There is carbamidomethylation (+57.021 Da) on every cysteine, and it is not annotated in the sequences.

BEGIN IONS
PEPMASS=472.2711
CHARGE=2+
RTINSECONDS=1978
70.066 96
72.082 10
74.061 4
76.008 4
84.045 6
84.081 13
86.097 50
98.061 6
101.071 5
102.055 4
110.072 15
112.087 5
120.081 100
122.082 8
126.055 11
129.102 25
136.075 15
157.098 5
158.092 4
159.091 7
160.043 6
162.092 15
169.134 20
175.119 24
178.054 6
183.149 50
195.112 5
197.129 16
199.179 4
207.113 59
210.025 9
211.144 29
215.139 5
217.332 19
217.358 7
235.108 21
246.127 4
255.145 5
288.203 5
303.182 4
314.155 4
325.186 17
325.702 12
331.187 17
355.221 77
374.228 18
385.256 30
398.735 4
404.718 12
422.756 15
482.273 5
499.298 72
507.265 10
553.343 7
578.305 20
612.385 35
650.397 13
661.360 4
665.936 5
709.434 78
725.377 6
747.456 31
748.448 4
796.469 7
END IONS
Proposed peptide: FSPLNPIR
Probability: 99%
Modifications: none; Calculated monoisotopic mass: 942.5287 Da; Backbone bonds with an ion: 7 of 7; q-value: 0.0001; Protein match: Heterogeneous nuclear ribonucleoprotein H3 (HNRNPH3, P31942); Residues: 215-222; Termini: one end was not made by the enzyme; Stretches of unproven order: none
Peak assignments: imm. P (70.07); imm. L/I (86.10); imm. R-NH3 (112.09); imm. F (120.08); y1-NH3 (158.09); y1 (175.12); int. PL-CO (183.15); a2 (207.11); int. PL (211.14); b2 (235.11); y2 (288.20); int. PLN (325.19); y6^2+ (355.22); y3 (385.26); y7^2+ (398.74); y4-NH3 (482.27); y4 (499.30); y5 (612.39); y6 (709.43); y7 (796.47)

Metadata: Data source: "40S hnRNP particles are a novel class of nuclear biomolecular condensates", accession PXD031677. In terms of species, the sample is from Homo sapiens. Cleavage enzyme: trypsin.